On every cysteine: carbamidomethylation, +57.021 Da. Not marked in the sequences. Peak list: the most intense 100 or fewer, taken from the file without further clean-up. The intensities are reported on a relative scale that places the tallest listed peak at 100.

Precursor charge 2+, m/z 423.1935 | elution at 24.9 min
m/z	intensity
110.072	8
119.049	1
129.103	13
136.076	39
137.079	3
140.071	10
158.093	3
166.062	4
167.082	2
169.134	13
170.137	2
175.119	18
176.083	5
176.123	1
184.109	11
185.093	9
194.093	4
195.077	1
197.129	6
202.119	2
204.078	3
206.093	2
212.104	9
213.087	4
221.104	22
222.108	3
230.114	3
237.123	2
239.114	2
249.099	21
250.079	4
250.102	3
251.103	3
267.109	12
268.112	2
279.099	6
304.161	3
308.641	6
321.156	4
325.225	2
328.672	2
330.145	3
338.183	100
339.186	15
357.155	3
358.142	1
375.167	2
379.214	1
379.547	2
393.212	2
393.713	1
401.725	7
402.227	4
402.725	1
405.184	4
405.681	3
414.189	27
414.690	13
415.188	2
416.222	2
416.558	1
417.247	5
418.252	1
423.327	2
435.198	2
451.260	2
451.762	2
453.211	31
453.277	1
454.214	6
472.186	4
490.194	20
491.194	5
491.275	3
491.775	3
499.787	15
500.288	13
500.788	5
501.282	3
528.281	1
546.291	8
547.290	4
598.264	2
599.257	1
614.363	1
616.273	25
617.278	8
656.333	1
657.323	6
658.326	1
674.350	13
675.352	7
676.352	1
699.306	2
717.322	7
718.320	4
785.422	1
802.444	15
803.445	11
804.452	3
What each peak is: y1 +R = 175.119; y2 +Y = 338.183; y3 +D = 453.211; y4 +Y = 616.273; y4^2+ = 308.641; y5 +T = 717.322; b2 +QT = 230.114; y1-17 = 158.093; y2-17 = 321.156; y3-18 = 435.198; y4-18 = 598.264; y5-18 = 699.306; b2-18 = 212.104; b2-17 = 213.087; b3-18 = 375.167; b4-18 = 490.194; a2 = 202.119; precursor-18^2+ = 414.189; int(YD-28) = 251.103; int(YD) = 279.099; imm(Y) = 136.076; imm(Y) 13C = 137.079; y1 13C = 176.123; y2 13C = 339.186; precursor-18^2+ 13C = 414.690; precursor-18^2+ 13C2 = 415.188; y3 13C = 454.214; b4-18 13C = 491.194; y4 13C = 617.278; y5 13C = 718.320
Peptide: QTYDYR (confidence 99%)
Modifications: none
Elemental formula: C37H52N10O13
Precursor mass error: +1.1 ppm
Share of listed intensity explained: 52%
Backbone bonds with an ion: 5 of 5
Protein's organism: Homo sapiens
Probably mixed in: EHPVKQELER, charge 3, m/z 422.23; its peaks: b2 = 267.109; y2 = 304.161; y3 = 417.247; y4 = 546.291; y5 = 674.350; y6 = 802.444

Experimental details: The sample material stems from Homo sapiens. Proteolysis: trypsin. Fragmentation was carried out by HCD.